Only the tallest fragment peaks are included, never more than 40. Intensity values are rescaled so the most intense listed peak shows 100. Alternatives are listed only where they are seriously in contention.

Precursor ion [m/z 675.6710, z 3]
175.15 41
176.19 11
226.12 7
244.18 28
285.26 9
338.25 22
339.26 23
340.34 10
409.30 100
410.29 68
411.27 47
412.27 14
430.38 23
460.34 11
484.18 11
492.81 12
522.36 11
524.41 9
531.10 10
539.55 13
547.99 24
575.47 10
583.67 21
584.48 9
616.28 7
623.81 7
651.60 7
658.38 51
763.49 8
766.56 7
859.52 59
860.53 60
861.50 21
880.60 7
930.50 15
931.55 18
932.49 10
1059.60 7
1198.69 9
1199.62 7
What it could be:
  RKPPTAN[+0.9840]NSQAPSTNSEPK, possible
  RKPPTANN[+0.9840]SQAPSTNSEPK, unlikely
Positional isomers that this scan does not fully resolve.
Species: Homo sapiens
Ion assignments (first sequence):
y2-H2O: 226.12
y2: 244.18
b2: 285.26
y6++: 338.25
y8++: 430.38
y4: 460.34
b9++: 484.18
b10-H2O++: 539.55
b11++: 583.67
b6: 651.60
y6-NH3: 658.38
b7: 766.56
y8: 859.52
b8: 880.60
y9: 930.50

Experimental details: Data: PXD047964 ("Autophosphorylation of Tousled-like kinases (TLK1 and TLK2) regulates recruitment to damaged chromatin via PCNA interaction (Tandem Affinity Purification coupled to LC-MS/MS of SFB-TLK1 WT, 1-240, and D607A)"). organism=Homo sapiens. Digestion of the proteins employed trypsin. Spectra from Orbitrap Fusion Lumos. Fragment masses are of low resolution, good to about 0.5 m/z.